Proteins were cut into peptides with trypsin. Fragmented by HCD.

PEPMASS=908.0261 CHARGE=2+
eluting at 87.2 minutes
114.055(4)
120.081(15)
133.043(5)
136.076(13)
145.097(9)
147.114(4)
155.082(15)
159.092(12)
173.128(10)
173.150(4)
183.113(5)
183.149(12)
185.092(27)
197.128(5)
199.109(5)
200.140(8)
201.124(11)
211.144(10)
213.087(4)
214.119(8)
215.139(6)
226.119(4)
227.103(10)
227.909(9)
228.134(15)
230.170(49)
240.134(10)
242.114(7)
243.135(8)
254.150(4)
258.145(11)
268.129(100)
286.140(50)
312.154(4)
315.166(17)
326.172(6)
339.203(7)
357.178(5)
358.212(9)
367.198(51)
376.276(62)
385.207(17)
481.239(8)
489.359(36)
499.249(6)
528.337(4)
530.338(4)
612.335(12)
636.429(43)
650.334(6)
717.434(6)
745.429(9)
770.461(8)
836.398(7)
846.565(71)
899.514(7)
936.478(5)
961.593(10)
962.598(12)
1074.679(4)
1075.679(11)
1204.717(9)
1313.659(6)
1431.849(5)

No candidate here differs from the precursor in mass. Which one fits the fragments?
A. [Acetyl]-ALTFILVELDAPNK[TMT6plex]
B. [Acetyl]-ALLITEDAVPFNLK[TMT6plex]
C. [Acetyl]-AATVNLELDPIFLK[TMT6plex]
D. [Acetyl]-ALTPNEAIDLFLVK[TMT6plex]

Pick C, [Acetyl]-AATVNLELDPIFLK[TMT6plex]. A count of matched b and y ions gives 2 for A, 3 for B, 12 for C and 2 for D.

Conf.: 99%
Peak assignments: 114.055 [b1], 120.081 [immonium F], 173.128 [internal TV-CO], 183.113 [internal TV-H2O], 183.149 [internal PI-CO], 185.092 [b2], 200.140 [internal NL-CO], 201.124 [internal TV], 211.144 [internal PI], 213.087 [internal DP], 214.119 [internal VN], 215.139 [internal LE-CO], 228.134 [internal NL], 230.170 [tag ion], 243.135 [internal LE], 258.145 [a3], 268.129 [b3-H2O], 286.140 [b3], 315.166 [internal TVN], 326.172 [internal LDP], 357.178 [internal NLE], 358.212 [internal PIF], 367.198 [b4-H2O], 376.276 [y1], 385.207 [b4], 481.239 [b5-H2O], 489.359 [y2], 499.249 [b5], 612.335 [b6], 636.429 [y3], 846.565 [y5], 899.514 [p-NH3++], 961.593 [y6], 1074.679 [y7]